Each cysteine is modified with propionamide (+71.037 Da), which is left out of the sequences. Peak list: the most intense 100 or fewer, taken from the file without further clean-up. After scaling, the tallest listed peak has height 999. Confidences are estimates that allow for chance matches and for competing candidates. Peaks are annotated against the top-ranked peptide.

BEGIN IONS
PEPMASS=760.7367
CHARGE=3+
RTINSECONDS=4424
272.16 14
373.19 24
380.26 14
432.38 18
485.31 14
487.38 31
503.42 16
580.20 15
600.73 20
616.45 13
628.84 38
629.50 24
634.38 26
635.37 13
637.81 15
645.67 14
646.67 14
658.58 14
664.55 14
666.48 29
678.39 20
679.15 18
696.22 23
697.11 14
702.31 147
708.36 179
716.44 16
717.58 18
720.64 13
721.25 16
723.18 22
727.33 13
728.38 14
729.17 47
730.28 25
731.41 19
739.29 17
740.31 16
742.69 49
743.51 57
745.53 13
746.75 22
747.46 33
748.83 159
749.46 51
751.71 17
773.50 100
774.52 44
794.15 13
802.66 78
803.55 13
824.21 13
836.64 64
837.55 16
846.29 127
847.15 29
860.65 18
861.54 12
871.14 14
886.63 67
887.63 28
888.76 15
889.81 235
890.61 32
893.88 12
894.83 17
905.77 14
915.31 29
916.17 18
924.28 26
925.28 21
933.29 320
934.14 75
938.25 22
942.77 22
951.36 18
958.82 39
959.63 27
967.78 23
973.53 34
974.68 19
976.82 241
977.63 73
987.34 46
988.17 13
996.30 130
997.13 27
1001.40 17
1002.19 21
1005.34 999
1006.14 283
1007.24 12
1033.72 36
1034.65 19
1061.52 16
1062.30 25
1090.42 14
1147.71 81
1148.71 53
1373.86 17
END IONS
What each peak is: y9++ 487.38, y12++ 628.84, y6 666.48, y13++ 678.39, y21-H2O+++ 702.31, y21+++ 708.36, y14++ 729.17, y15++ 802.66, y8 836.64, y8 isotope 837.55, y16++ 846.29, y17++ or b18++ 889.81, y18++ 933.29, y9 973.53, y9 isotope 974.68, y19++ 976.82, y20-H2O++ 996.30, y20++ 1005.34
Rank 1: TGIGSSSSFTVGLLHGLYAVTGR 99%
Mods: none | Precursor error: -1.2 ppm | Explained intensity: 53% | Cleavages seen: 12 of 22 | Observed mass: 2279.188 Da

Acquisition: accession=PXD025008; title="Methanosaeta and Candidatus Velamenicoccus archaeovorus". The sample: run type: fraction series; organism: Methanosaeta and Candidatus Velamenicoccus archaeovorus (enrichment culture); material: cells; medium: methanogenic medium with limonene as carbon source; extract: 10 000 S pellet (10kS cells); fraction: gel slice 02. The protein sample was treated with trypsin for digestion. Which instrument and fragmentation? LTQ Orbitrap Velos and CID. Fragment tolerance: 0.5 m/z.